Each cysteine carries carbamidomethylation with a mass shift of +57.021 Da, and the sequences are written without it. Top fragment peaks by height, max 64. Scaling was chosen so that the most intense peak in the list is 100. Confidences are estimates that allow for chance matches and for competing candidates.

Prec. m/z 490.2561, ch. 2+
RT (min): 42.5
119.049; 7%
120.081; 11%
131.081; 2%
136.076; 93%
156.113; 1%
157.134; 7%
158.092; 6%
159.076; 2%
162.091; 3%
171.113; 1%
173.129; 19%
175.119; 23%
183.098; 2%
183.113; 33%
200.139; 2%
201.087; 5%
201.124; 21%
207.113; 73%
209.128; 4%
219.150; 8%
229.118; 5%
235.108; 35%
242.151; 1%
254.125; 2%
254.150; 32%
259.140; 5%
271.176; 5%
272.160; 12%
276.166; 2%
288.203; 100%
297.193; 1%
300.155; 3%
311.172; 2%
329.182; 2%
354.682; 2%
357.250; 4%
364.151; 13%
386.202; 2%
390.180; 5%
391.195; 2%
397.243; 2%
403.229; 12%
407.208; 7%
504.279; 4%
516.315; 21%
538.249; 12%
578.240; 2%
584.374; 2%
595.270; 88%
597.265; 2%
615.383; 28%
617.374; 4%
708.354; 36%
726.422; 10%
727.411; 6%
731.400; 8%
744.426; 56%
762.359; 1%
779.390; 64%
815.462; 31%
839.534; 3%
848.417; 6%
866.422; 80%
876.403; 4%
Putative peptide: ISALGMMTR 99%
Modified residues: none
Molecular formula: C40H74N12O12S2
Calculated mass: 978.4991 Da
Share of listed intensity explained: 44%
Bonds covered: 8 of 8
Source protein: DNA-directed RNA polymerase III subunit RPC2 (POLR3B, Q9NW08)
Taxon: Homo sapiens
Order taken from the database: none
Marked peaks: int. SA-CO (131.081) | y1-NH3 (158.092) | int. SA (159.076) | int. LG (171.113) | a2 (173.129) | y1 (175.119) | b2-H2O (183.113) | b2 (201.124) | int. ALG (242.151) | b3-H2O (254.150) | y2-NH3 (259.140) | b3 (272.160) | y2 (276.166) | int. SALG (329.182) | y6(2+) (354.682) | y3-NH3 (390.180) | y3 (407.208) | y4 (538.249) | y5-NH3 (578.240) | y5 (595.270) | y6 (708.354) | y7-NH3 (762.359) | y7 (779.390) | y8-H2O (848.417) | y8 (866.422)
Probable co-eluting peptide: YAEVLDLR [z=2] - b2 (235.108) | y2 (288.203) | b3 (364.151) | y3 (403.229) | y4 (516.315) | y5 (615.383) | y6 (744.426) | y7 (815.462)

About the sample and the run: Sample organism: Homo sapiens. Fragmentation mode: HCD.